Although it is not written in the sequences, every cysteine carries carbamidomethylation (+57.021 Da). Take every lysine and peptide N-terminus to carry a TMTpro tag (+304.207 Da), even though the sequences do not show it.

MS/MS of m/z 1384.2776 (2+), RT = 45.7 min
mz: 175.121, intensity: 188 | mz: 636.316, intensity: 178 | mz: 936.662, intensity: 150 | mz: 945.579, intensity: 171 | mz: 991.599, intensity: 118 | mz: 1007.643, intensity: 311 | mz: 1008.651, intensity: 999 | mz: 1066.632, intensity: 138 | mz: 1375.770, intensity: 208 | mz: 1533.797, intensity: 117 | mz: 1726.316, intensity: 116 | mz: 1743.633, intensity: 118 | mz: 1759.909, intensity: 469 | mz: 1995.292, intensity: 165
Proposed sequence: RKDPELWGSVLLESNPYR (prob. 0.60)
Fragment ions:
ion	m/z
y1+	175.121
y5+	636.316
y13+	1533.797
y15+	1759.909
b3+	1008.651
b11++	945.579
b13++	1066.632
prec-NH3++	1375.770

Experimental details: The sample under study is from Mus musculus. Conditions of this sample: material: medial prefrontal cortex. Protein cleavage by trypsin. Data were collected on Orbitrap Fusion Lumos.